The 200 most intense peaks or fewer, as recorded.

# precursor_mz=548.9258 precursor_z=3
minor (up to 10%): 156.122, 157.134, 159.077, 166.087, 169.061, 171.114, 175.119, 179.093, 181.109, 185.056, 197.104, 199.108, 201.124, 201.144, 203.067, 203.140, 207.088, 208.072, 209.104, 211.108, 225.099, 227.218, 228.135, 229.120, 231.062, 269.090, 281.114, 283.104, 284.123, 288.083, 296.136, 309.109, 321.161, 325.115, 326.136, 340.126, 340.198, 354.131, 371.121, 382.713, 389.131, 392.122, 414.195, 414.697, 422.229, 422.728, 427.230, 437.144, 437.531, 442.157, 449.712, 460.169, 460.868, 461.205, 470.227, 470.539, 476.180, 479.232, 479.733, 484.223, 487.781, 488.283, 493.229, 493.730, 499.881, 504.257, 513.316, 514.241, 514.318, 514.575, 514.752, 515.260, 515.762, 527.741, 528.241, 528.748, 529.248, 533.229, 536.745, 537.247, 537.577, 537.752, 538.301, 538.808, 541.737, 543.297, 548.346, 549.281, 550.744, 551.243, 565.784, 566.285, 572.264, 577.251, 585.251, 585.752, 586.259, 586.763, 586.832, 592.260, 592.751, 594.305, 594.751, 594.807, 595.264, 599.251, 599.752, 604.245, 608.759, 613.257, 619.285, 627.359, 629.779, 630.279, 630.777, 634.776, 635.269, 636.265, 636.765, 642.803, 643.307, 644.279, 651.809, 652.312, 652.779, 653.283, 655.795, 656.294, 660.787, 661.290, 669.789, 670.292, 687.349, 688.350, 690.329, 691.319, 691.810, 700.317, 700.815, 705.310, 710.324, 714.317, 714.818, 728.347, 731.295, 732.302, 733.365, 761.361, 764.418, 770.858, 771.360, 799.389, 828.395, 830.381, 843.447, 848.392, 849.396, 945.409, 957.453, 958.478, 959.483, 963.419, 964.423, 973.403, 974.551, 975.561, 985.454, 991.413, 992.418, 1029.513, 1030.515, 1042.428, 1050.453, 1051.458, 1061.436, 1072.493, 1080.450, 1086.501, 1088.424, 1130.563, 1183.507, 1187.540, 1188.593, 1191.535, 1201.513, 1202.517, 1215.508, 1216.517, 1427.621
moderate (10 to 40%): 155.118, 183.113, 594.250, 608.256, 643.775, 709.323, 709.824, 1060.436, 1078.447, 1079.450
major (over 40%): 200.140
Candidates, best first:
1. NIDDGTADRPYSHAL - 99%
Modified residues: none
Chemical formula: C69H105N21O26
Precursor mass error: +1.0 ppm
Cleavages seen: 10 of 14
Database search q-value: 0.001
Species: Danio rerio
Peptide ends: one end was not made by the enzyme
Stretches of unproven order: N1-I2, D4-G5, P10-Y11, A14-L15
Assignments:
203.14 → y2
340.20 → y3
427.23 → y4
687.35 → y6
843.45 → y7
422.23 → y7++
958.48 → y8
1029.51 → y9
515.26 → y9++
1130.56 → y10
565.78 → y10++
651.81 → y12++
709.32 → y13++
228.14 → b2
642.80 → y12-H2O++
700.32 → y13-H2O++
211.11 → b2-NH3
326.14 → b3-NH3
1201.51 → b11-NH3
200.14 → a2
288.08 → int. DDG
296.14 → int. SHA
389.13 → int. DDGT
504.26 → int. RPYS
201.14 → a2 13C
422.73 → y7++ 13C
515.76 → y9++ 13C
566.29 → y10++ 13C
643.31 → y12-H2O++ 13C
652.31 → y12++ 13C
688.35 → y6 13C
700.82 → y13-H2O++ 13C
709.82 → y13++ 13C
710.32 → y13++ 13C2
959.48 → y8 13C
1030.52 → y9 13C
1202.52 → b11-NH3 13C

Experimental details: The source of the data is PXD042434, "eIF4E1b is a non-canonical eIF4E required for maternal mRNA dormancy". The sample was taken from Danio rerio. Cleaved with trypsin. Ions fragmented via HCD.